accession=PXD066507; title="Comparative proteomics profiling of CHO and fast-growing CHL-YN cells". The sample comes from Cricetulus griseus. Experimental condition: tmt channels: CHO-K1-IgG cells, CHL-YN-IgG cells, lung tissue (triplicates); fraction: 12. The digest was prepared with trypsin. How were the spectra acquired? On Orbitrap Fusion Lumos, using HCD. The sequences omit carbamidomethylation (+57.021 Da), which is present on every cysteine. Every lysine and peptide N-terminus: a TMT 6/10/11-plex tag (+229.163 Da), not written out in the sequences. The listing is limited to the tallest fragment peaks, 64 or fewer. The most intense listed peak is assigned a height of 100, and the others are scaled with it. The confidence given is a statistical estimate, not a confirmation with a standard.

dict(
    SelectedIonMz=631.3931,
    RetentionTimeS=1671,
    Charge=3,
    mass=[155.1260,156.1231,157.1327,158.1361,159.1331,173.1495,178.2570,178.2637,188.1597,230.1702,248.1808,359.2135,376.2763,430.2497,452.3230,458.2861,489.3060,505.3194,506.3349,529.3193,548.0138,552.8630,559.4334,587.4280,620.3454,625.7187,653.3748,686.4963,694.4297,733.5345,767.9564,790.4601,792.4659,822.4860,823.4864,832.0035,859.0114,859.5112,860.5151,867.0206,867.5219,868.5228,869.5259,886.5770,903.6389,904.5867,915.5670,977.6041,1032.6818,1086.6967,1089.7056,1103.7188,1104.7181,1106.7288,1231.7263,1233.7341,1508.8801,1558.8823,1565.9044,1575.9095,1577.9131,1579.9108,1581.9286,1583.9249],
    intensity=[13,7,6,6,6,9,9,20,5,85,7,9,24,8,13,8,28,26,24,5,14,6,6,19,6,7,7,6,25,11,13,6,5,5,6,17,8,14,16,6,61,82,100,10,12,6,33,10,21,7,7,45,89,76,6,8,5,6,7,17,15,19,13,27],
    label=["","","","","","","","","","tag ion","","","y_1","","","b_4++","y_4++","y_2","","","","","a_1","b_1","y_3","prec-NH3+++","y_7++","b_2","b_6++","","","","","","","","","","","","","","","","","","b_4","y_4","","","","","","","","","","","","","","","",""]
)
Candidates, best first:
1. KVNDKDEK (99%)
Mods: only the fixed ones
Elemental formula: C72[13C]16H150N16[15N]4O24
Precursor mass error: +1.3 ppm
Share of listed intensity explained: 24%
Bonds covered: 6 of 7
Measured neutral mass: 1891.157 Da